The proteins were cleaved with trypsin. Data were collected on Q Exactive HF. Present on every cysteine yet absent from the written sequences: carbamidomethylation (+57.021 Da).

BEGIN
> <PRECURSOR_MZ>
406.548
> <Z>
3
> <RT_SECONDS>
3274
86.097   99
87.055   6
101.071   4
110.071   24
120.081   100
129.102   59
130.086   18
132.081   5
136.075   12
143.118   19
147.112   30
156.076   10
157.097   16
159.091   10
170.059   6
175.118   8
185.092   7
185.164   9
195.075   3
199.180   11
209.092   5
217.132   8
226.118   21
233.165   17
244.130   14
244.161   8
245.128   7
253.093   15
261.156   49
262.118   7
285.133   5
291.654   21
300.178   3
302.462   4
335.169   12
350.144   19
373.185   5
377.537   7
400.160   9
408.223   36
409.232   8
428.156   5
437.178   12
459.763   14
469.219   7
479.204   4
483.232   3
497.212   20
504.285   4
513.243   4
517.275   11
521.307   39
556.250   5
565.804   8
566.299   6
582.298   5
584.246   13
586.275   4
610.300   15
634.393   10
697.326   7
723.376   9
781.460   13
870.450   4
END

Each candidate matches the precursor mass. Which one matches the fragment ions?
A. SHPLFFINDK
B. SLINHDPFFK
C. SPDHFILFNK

Option C. A count of matched b and y ions gives 4 for A, 2 for B and 13 for C.

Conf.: secure
Peak labels: [(147.112, "y1+"), (261.156, "y2+"), (408.223, "y3+"), (521.307, "y4+"), (634.393, "y5+"), (781.460, "y6+"), (459.763, "y7++"), (517.275, "y8++"), (565.804, "y9++"), (377.537, "y9+++"), (185.092, "b2+"), (437.178, "b4+"), (584.246, "b5+"), (697.326, "b6+"), (129.102, "y1-H2O+"), (130.086, "y1-NH3+"), (244.130, "y2-NH3+"), (504.285, "y4-NH3+"), (157.097, "a2+"), (556.250, "a5+"), (253.093, "int DH"), (262.118, "int FN"), (285.133, "int HF"), (350.144, "int PDH"), (400.160, "int DHF"), (497.212, "int PDHF"), (513.243, "int DHFI"), (610.300, "int PDHFI"), (86.097, "imm L/I"), (87.055, "imm N"), (110.071, "imm H"), (120.081, "imm F")]